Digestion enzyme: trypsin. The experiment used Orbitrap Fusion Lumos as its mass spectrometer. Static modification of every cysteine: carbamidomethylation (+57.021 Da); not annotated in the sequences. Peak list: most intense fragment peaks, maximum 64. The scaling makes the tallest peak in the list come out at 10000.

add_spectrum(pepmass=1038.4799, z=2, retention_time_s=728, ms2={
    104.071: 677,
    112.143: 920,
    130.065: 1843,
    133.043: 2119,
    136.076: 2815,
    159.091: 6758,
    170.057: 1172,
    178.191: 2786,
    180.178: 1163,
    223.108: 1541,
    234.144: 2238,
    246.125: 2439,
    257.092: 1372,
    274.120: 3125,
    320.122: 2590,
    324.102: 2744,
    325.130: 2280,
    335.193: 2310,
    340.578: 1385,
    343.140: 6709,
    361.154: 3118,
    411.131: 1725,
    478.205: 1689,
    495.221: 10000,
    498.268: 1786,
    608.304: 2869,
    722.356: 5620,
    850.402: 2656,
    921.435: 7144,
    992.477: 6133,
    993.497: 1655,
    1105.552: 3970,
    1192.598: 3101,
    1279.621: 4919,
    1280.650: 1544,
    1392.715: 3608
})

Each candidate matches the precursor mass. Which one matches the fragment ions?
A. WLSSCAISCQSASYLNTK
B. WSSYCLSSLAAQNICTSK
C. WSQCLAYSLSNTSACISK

It's B: WSSYCLSSLAAQNICTSK. Per candidate, the matched b and y ions number 0 for A, 14 for B and 2 for C.

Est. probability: 99%
Annotated peaks:
* 133.04 = C(cam) immonium
* 136.08 = Y immonium
* 159.09 = W immonium
* 234.14 = y2
* 246.13 = a2
* 274.12 = b2
* 324.10 = YC internal
* 335.19 = y3
* 343.14 = b3-H2O
* 361.15 = b3
* 411.13 = SYC internal
* 478.21 = y4-NH3
* 495.22 = y4
* 608.30 = y5
* 722.36 = y6
* 850.40 = y7
* 921.44 = y8
* 992.48 = y9
* 1105.55 = y10
* 1192.60 = y11
* 1279.62 = y12
* 1392.72 = y13